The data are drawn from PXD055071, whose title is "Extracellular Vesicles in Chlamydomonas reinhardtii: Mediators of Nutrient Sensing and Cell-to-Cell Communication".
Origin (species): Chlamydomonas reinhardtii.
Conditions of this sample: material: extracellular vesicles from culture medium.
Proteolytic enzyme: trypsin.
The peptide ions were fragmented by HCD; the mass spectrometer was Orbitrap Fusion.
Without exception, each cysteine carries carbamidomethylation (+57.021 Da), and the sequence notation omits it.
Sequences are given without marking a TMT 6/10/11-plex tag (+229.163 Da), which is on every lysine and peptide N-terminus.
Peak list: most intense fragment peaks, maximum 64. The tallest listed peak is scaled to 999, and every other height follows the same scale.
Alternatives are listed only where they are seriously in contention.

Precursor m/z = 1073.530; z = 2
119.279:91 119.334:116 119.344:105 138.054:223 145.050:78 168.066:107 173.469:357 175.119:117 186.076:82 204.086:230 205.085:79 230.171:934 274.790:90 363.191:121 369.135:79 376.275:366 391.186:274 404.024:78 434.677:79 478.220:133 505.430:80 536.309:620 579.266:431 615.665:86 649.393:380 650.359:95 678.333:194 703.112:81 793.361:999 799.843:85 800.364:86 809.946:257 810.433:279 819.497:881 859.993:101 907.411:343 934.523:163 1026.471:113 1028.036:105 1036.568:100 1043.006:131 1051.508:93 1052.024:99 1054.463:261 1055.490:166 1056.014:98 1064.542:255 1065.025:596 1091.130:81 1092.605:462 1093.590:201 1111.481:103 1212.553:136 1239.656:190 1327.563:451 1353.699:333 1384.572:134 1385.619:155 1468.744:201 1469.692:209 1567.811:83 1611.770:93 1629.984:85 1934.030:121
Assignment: unidentified
Precursor neutral mass: 2145.045 Da